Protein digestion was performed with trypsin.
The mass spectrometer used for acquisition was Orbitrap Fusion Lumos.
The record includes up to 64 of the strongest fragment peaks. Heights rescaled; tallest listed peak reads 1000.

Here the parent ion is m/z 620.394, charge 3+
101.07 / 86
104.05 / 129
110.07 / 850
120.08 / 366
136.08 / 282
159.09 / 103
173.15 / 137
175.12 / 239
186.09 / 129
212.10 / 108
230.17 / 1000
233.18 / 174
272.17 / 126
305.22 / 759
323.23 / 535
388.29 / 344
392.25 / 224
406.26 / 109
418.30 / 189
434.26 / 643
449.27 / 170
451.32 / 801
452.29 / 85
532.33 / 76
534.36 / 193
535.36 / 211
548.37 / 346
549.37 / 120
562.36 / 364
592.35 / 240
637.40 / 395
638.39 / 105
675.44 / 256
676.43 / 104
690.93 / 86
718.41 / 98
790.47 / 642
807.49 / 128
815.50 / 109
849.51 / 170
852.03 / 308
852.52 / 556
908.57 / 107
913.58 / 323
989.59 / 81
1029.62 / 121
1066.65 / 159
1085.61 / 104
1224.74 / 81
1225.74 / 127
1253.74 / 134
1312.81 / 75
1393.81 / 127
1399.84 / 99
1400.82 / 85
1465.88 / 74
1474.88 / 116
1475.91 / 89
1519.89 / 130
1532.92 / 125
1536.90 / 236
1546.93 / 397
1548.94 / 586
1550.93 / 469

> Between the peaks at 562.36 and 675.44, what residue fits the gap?
The peaks are 113.08 apart, matching leucine or isoleucine (L/I) with residue mass 113.08.

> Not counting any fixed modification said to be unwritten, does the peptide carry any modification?
Yes, report a TMTpro tag on the N-terminus, a TMTpro tag on K6 and a TMTpro tag on K8.

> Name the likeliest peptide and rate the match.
{"[TMTpro]-SGLLDK[TMTpro]WK[TMTpro]": "99%"}

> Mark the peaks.
159.09 is W immonium | 305.22 is tag ion | 392.25 is b1 | 449.27 is b2 | 451.32 is y1 | 534.36 is a3 | 535.36 is y3²⁺ | 562.36 is b3 | 637.40 is y2 | 675.44 is b4 | 790.47 is b5

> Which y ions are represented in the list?
y1, y2 and y3.